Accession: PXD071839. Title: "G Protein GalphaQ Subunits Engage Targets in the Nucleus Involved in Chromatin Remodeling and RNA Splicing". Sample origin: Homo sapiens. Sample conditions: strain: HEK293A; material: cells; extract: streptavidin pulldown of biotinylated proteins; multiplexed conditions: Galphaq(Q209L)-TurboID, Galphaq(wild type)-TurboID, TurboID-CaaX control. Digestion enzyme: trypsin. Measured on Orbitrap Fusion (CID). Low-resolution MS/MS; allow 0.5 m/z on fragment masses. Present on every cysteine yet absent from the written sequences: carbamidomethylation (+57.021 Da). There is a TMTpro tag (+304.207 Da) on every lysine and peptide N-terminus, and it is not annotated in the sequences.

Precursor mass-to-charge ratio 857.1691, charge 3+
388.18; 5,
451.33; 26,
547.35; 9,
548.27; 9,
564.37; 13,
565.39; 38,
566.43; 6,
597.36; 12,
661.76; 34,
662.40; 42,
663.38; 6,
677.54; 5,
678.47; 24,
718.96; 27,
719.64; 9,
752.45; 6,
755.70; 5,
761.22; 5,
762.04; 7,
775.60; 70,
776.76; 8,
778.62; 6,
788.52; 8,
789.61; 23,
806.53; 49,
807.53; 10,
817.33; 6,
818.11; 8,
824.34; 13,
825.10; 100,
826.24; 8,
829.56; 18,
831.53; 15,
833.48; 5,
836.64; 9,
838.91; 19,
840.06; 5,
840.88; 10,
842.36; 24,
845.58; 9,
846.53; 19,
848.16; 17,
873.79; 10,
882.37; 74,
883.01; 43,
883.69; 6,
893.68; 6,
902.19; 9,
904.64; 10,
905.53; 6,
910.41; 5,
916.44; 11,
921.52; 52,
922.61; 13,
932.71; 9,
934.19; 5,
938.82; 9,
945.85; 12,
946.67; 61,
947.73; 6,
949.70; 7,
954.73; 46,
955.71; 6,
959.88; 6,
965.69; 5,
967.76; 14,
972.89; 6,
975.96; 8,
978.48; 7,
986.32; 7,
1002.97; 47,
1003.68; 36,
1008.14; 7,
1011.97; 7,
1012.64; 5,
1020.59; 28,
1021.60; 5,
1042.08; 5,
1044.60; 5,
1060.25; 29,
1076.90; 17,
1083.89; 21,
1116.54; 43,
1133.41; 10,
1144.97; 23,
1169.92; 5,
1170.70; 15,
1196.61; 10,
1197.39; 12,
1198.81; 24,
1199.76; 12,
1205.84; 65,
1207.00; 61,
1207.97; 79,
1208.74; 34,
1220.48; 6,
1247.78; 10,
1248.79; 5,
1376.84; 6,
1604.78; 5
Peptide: LEDKVENLVDQLNK
Probability correct: 99%
PTMs: only the fixed ones | Precursor error: -3.5 ppm | Observed mass: 2568.485 Da
Fragment ions: y1+ at 451.33, b2+ at 547.35, y2-NH3+ or b4++ at 548.27, y2+ at 565.39, y2+ isotope at 566.43, b5++ at 597.36, b3+ at 662.40, b3+ isotope at 663.38, y3+ at 678.47, b7++ at 718.96, b8++ at 775.60, y4-H2O+ at 788.52, y4+ at 806.53, y4+ isotope at 807.53, b9++ at 825.10, b10++ at 882.37, y5+ at 921.52, y5+ isotope at 922.61, b11++ at 946.67, y11++ at 954.73, b12++ at 1002.97, y6+ at 1020.59, y6+ isotope at 1021.60, b13++ at 1060.25, y13++ at 1076.90, y8+ at 1247.78, y8+ isotope at 1248.79, y9+ at 1376.84